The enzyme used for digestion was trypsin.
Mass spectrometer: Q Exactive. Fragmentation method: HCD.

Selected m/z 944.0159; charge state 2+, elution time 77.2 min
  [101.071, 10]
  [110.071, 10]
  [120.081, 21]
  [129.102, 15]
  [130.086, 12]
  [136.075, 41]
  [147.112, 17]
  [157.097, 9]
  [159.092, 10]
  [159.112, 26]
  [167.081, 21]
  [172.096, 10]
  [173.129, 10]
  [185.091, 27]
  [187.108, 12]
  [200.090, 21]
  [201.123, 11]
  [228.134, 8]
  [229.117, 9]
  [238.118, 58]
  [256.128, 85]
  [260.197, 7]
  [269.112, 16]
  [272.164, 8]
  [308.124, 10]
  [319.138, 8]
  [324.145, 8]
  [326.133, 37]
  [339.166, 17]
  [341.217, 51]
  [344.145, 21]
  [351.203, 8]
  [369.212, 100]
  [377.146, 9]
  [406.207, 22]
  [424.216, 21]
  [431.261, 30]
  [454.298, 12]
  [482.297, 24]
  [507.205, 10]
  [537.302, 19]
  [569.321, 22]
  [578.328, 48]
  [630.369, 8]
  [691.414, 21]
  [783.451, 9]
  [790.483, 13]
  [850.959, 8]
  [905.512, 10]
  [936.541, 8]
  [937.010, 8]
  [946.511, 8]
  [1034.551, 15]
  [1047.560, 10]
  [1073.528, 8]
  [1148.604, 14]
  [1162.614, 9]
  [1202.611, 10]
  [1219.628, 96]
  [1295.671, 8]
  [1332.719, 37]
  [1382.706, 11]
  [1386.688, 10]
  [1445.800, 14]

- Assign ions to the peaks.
  101.07: imm(Q) | 120.08: imm(F) | 129.10: y1-H2O | 130.09: y1-NH3 | 147.11: y1 | 159.11: a2 | 187.11: b2 | 238.12: int PSA-H2O | 256.13: int PSA | 260.20: y2 | 319.14: int FGN | 326.13: int EDV-H2O | 344.15: int EDV | 369.21: int PSAL | 424.22: b5-H2O | 431.26: y4 | 482.30: int PSALI | 537.30: b6-H2O | 578.33: y5 | 691.41: y6 | 790.48: y7 | 850.96: y16^2 | 905.51: y8 | 1034.55: y9 | 1162.61: y10 | 1202.61: y11-NH3 | 1219.63: y11 | 1332.72: y12 | 1445.80: y13

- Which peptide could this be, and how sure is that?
  SVPSALIGQEDVIFGNIK
ID confidence: very high

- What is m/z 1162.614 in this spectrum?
  Ion: y10. m/z: 1162.614. Corresponds to the last 10 residues (QEDVIFGNIK), charge 1+.

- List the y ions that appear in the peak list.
  y1, y2, y4, y5, y6, y7, y8, y9, y10, y11, y12, y13 and y16.

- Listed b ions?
  b2.

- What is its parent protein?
  Trio (trio, Q7KY09), residues 1318 to 1335 (not unique: other genes encoding it, 1).